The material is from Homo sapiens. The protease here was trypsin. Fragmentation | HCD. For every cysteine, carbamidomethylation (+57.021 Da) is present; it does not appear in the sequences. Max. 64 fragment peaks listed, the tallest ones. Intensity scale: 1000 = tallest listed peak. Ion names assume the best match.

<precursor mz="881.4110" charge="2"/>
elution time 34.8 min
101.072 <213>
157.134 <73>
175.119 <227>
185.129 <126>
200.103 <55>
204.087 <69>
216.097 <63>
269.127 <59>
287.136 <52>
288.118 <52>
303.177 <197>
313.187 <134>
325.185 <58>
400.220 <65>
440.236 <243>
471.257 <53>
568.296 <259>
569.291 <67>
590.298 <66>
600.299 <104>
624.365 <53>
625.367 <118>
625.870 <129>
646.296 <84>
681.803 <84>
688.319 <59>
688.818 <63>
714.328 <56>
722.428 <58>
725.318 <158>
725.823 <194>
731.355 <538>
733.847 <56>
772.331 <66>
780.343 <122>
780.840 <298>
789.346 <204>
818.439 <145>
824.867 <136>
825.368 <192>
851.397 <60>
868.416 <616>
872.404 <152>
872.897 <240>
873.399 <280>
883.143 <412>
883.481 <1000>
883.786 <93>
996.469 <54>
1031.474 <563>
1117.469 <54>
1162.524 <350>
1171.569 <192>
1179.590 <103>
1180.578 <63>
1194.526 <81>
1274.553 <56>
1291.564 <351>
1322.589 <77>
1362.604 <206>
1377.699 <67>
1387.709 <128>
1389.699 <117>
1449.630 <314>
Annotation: 175.12 -> y1; 303.18 -> y2; 440.24 -> y3; 568.30 -> y4; 731.36 -> y5; 868.42 -> y6; 1162.52 -> y8; 1291.56 -> y9; 1362.60 -> y10; 681.80 -> y10(2+); 1449.63 -> y11; 725.32 -> y11(2+); 789.35 -> y12(2+); 824.87 -> y13(2+); 185.13 -> b2; 313.19 -> b3; 400.22 -> b4; 471.26 -> b5; 600.30 -> b6; 1194.53 -> b10; 1322.59 -> b11; 714.33 -> y5-NH3; 851.40 -> y6-NH3; 780.34 -> y12-H2O(2+); 780.84 -> y12-NH3(2+); 157.13 -> a2; 872.40 -> parent-H2O(2+); 872.90 -> parent-NH3(2+); 200.10 -> int(AQ); 216.10 -> int(QS); 269.13 -> int(AQS-H2O); 287.14 -> int(AQS); 288.12 -> int(SAE); 101.07 -> immonium Q; 725.82 -> y11(2+)+i; 825.37 -> y13(2+)+i; 873.40 -> parent-NH3(2+)+i
ID: LAQSAEMYHYQHQR (99%)
Calculated monoisotopic mass: 1760.8053 Da
Share of listed intensity explained: 63%
Cleavages seen: 12 of 13
Order not shown by the fragments: M7-Y8